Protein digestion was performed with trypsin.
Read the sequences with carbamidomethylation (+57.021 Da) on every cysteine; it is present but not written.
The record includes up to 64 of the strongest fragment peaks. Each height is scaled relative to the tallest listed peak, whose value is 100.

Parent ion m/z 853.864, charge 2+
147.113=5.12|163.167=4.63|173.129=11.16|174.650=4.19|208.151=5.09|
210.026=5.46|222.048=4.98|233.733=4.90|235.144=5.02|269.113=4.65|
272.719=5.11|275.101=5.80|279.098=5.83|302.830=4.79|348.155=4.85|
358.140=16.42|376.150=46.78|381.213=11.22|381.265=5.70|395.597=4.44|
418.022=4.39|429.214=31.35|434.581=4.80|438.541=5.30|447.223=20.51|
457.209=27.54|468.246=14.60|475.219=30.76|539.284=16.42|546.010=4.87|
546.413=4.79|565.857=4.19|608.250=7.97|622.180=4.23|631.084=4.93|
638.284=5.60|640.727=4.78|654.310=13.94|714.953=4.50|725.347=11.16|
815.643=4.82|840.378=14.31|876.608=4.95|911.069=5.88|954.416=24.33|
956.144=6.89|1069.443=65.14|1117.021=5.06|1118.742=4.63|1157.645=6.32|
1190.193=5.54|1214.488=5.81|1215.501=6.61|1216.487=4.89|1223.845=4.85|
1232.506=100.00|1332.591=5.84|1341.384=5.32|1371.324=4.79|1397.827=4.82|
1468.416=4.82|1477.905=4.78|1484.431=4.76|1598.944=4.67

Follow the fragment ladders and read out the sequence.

Precursor m/z 853.864, charge 2+, neutral mass 1705.713 Da.

We read the y series from the C-terminus, starting from water plus a proton (19.018):
y1 147.113: +128.095 = K
y3 381.213: +234.100 = a mass that would fit A + Y, or F + S, or H + P
y4 468.246: +87.033 = S
y5 539.284: +71.038 = A
y6 654.310: +115.026 = D
y7 725.347: +71.037 = A
y8 840.378: +115.031 = D
y9 954.416: +114.038 = N
y10 1069.443: +115.027 = D
y11 1232.506: +163.063 = Y
How far from the last y ion to MH+? 474.21 = an unassigned stretch

b ions, from the N-terminus, starting at a proton (1.007):
b? 275.101: +274.094 = an unassigned stretch
b? 376.150: +101.049 = T
b? 475.219: +99.069 = V
b? 638.284: +163.065 = Y

The steps fix [274.094 Da]TVYDNDADAS[234.100 Da]K, where a mass stands for residues that they leave open.

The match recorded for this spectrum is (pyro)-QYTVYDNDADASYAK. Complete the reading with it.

(pyro)-QY weighs 274.095, for the gap of 274.094.
YA weighs 234.100, for the gap of 234.100.
Total: 1705.711 Da calculated, 1705.713 Da from the precursor.

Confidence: 99%
Interpreted peaks:
147.113	y1
275.101	b2
279.098	YD internal
348.155	a3
358.140	b3-H2O
376.150	b3
381.213	y3
447.223	a4
457.209	b4-H2O
468.246	y4
475.219	b4
539.284	y5
608.250	y11-NH3 2+
638.284	b5
654.310	y6
725.347	y7
840.378	y8
954.416	y9
1069.443	y10
1214.488	y11-H2O
1215.501	y11-H2O isotope
1232.506	y11